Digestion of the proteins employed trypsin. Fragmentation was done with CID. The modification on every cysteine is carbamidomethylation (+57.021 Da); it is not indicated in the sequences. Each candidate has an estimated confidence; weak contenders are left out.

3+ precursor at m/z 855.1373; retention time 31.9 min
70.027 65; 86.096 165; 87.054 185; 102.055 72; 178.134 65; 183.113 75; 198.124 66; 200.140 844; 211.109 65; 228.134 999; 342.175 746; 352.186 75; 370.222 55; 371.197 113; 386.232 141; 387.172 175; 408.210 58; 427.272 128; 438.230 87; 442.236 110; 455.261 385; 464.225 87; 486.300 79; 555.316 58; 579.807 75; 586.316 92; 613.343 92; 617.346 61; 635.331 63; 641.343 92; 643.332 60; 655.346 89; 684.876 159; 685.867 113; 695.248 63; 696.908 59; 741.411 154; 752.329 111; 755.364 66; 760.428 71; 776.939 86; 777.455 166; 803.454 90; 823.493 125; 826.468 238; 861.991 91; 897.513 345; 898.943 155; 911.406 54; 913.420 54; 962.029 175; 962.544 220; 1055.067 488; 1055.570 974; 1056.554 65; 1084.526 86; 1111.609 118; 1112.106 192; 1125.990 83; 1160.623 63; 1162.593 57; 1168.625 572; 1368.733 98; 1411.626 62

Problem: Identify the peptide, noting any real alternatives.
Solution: NLNIWEAAVALPLAFHSVMPNKK
Chance of being right: 90%

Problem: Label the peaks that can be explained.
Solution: immonium L/I 86.096, a1 87.054, immonium E 102.055, a2 200.140, b2-NH3 211.109, b2 228.134, b3 342.175, b4-NH3 438.230, b4 455.261, y4 486.300, y10²⁺ 579.807, a5 613.343, y5 617.346, b5 641.343, y12²⁺ 684.876, y13²⁺ 741.411, y14²⁺ 776.939, y7 803.454, y15²⁺ 826.468, y16²⁺ 861.991, y17²⁺ 897.513, y18²⁺ 962.029, y19²⁺ 1055.067, y19²⁺+i 1055.570, y20²⁺ 1111.609, y20²⁺+i 1112.106, y21²⁺ 1168.625, y12 1368.733

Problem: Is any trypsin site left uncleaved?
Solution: 1 skipped, after K22.

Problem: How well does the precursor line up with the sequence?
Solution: The deviation from the calculated m/z of 855.1333 is +4.7 ppm.

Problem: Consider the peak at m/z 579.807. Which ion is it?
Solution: The identity of the m/z 579.807 peak is y10²⁺: the last 10 residues (AFHSVMPNKK), charge 2+.

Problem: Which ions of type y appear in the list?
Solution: y4, y5, y7, y10, y12, y13, y14, y15, y16, y17, y18, y19, y20 and y21.